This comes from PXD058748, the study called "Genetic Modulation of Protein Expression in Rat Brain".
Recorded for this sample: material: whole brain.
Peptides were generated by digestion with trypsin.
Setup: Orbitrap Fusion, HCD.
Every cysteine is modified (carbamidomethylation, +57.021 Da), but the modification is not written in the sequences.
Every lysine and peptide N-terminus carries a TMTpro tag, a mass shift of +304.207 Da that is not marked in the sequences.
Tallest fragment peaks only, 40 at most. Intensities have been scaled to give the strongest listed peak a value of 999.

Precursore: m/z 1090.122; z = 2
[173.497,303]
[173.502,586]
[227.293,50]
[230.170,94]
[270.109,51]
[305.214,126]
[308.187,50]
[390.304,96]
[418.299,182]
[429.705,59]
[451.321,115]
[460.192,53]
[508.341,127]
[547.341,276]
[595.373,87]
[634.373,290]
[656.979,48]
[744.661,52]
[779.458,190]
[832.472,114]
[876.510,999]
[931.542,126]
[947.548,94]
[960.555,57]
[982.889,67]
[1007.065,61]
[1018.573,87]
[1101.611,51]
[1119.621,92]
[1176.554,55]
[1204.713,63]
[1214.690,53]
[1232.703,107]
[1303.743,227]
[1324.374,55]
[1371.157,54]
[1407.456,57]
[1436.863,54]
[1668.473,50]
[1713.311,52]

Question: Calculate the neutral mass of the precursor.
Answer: Neutral mass = 2 × (m/z − 1.00728) = 2178.229 Da.

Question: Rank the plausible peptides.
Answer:
#1 LESPTVSTLAPPSSGK: 0.99

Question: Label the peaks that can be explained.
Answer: tag ion 305.214, a1 390.304, b1 418.299, y1 451.321, y2 508.341, b2 547.341, y3 595.373, b3 634.373, y5 779.458, b5 832.472, y6 876.510, b6 931.542, y7 947.548, b7 1018.573, b8-H2O 1101.611, b8 1119.621, a9 1204.713, b9-H2O 1214.690, b9 1232.703, b10 1303.743

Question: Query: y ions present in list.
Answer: y1, y2, y3, y5, y6 and y7.

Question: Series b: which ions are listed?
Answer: b1, b2, b3, b5, b6, b7, b8, b9 and b10.